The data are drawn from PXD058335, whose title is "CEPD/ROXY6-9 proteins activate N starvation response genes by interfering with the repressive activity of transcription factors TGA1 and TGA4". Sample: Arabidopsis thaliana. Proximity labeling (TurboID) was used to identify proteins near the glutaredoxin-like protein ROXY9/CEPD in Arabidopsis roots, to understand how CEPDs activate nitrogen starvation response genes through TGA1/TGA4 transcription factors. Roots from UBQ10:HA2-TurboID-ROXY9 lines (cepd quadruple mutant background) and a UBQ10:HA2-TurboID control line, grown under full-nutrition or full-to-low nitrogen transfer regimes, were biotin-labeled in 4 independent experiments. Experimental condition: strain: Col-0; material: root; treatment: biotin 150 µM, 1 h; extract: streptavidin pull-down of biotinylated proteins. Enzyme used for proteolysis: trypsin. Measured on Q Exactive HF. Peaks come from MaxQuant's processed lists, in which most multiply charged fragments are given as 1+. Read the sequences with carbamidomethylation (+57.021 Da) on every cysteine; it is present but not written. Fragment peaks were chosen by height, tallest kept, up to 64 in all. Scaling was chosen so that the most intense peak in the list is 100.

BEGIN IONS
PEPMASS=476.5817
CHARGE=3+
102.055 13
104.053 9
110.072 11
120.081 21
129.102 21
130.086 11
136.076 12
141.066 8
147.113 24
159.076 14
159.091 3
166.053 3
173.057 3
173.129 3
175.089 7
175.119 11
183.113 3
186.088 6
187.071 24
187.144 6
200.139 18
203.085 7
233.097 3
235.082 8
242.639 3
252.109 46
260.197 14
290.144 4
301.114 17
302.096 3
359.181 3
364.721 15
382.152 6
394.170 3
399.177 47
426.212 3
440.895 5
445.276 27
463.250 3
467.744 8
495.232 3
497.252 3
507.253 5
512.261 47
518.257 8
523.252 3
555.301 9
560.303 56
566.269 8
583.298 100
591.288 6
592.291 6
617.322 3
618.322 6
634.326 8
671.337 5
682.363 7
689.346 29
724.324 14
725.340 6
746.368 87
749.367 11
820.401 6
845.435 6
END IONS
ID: NHFLAVGEDGQIK
Probability correct: 99%
Lower-ranked matches: none found
PTMs: none | Calculated mass: 1426.7205 Da | Mass error: +2.0 ppm | Bond coverage: 10 of 12 | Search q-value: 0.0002 | Observed mass: 1426.723 Da | Order taken from the database: N1-H2, G10-Q11
Peak annotations:
- 102.055: immonium E
- 110.072: immonium H
- 120.081: immonium F
- 129.102: y1-H2O
- 130.086: y1-NH3
- 147.113: y1
- 159.076: internal-GE-CO
- 173.057: internal-DG
- 186.088: internal-GQ
- 187.071: internal-GE
- 235.082: b2-NH3
- 252.109: b2
- 260.197: y2
- 301.114: internal-DGQ
- 302.096: internal-GED
- 382.152: b3-NH3
- 399.177: b3
- 445.276: y4
- 495.232: b4-NH3
- 512.261: b4
- 555.301: a5
- 560.303: y5
- 566.269: b5-NH3
- 583.298: b5
- 671.337: y6-H2O
- 682.363: b6
- 689.346: y6
- 746.368: y7
- 845.435: y8